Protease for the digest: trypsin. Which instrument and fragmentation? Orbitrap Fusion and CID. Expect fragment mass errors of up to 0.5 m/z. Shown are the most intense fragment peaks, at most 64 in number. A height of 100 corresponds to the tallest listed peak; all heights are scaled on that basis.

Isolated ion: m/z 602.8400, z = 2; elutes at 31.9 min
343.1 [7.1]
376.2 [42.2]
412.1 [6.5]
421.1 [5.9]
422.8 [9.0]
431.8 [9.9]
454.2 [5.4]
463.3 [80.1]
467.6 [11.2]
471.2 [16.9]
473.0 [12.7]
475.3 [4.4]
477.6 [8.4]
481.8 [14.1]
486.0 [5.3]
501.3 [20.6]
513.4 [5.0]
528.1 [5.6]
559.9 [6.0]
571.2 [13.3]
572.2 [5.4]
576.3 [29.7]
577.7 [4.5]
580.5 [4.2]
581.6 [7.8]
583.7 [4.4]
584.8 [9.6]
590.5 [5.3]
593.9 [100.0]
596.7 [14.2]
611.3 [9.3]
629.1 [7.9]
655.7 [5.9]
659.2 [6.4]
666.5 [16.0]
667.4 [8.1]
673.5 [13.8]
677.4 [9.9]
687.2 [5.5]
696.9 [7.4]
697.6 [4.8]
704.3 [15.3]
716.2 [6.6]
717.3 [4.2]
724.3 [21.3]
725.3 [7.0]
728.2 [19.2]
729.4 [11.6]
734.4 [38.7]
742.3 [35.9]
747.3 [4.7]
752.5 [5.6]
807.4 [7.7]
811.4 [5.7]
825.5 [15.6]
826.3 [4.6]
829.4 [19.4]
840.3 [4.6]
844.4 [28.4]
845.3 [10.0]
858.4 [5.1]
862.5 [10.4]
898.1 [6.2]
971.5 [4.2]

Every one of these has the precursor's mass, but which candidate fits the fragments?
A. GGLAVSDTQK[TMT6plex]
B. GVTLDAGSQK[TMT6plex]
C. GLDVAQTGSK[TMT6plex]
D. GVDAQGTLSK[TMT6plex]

D
Matched b and y fragment ions: 4 for A, 3 for B, 5 for C and 14 for D.

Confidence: secure, 99%
Fragment matches: 376.2: y1 +K[TMT6plex], 463.3: y2 +S, 576.3: y3 +L, 677.4: y4 +T, 734.4: y5 +G, 862.5: y6 +Q, 431.8: y6 2+, 343.1: b4, 471.2: b5 +Q, 742.3: b8 +GTL, 829.4: b9 +S, 454.2: b5-NH3, 611.3: b7-H2O, 724.3: b8-H2O, 811.4: b9-H2O, 593.9: precursor-H2O 2+